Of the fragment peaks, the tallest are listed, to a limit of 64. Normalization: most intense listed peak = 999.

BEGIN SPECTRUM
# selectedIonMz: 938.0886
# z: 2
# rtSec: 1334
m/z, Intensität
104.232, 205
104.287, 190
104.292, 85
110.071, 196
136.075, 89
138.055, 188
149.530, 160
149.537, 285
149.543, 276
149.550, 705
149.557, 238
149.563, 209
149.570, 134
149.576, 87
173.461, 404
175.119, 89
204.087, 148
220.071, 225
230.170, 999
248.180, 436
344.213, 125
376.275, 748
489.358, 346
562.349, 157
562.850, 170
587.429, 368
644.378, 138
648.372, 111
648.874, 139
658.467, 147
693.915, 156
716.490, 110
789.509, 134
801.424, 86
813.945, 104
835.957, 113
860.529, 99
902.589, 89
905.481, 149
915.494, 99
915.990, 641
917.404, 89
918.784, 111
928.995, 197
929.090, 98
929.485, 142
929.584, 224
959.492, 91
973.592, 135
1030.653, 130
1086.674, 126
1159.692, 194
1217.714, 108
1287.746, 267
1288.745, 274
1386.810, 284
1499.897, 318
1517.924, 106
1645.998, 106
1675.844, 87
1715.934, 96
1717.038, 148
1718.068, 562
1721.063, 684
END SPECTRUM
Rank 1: (tmt)-K(tmt)AMLQEQVLK(tmt) 99%
PTMs: a TMT 6/10/11-plex tag on the N-terminus, a TMT 6/10/11-plex tag on K1 and a TMT 6/10/11-plex tag on K10
Formula: C76[13C]12H154N17[15N]3O21S
Calculated monoisotopic mass: 1874.1632 Da
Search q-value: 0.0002
Protein match: Interferon-inducible GTPase 5 (IRGC, Q6NXR0)
Organism: Homo sapiens
Measured neutral mass: 1874.163 Da
Order taken from the database: none
Peak assignments: 230.17 intact tag, 376.28 y1, 489.36 y2, 587.43 b1, 644.38 b7²⁺, 658.47 b2, 693.92 b8²⁺, 716.49 y4, 789.51 b3, 902.59 b4, 929.09 prec-H2O²⁺, 929.58 prec-NH3²⁺, 973.59 y6, 1030.65 b5, 1086.67 y7, 1159.69 b6, 1217.71 y8, 1287.75 b7, 1288.75 y9, 1386.81 b8, 1499.90 b9

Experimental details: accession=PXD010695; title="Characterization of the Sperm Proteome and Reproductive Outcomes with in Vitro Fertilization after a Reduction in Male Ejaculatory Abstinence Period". The sample material stems from Homo sapiens. The sample: material: sperm from semen; clinical group: normal. The peptides result from digestion with trypsin. MS instrument: Orbitrap Fusion | fragmentation: HCD.